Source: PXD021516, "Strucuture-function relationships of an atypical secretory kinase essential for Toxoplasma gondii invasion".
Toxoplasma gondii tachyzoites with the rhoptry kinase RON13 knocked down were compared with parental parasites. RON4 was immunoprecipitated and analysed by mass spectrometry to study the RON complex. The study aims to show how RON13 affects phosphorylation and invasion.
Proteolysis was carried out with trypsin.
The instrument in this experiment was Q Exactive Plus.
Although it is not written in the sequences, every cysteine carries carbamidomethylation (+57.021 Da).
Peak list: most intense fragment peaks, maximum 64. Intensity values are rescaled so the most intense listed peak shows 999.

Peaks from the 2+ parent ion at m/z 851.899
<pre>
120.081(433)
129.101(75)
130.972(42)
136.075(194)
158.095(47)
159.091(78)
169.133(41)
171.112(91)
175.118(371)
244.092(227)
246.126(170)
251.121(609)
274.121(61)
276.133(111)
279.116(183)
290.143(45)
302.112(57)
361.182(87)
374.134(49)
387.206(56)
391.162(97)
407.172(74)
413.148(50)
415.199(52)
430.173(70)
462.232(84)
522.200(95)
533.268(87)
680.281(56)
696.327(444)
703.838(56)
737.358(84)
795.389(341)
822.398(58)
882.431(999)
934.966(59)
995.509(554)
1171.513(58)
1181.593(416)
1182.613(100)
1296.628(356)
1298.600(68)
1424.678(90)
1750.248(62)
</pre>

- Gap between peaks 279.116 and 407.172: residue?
  A difference of 128.056 is observed; it matches glutamine (Q), residue mass 128.059.

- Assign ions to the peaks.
  882.431 -> y8+; 251.121 -> a2+; 995.509 -> y9+; 696.327 -> y6+; 120.081 -> Imm-F; 1181.593 -> y10+; 175.118 -> y1+; 1296.628 -> y11+; 795.389 -> y7+; 244.092 -> internal-QD; 136.075 -> Imm-Y; 279.116 -> b2+; 276.133 -> internal-FQ; 391.162 -> internal-FQD; 522.200 -> b4+; 1424.678 -> y12+; 361.182 -> y3+; 533.268 -> y5+; 462.232 -> y4+; 159.091 -> Imm-W; 407.172 -> b3+; 430.173 -> internal-QDW; 302.112 -> internal-DW; 703.838 -> y12-H2O++; 415.199 -> internal-DWL; 158.095 -> y1-NH3+; 290.143 -> y2+

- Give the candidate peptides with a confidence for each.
  MFQDWLSVYATADR - 99%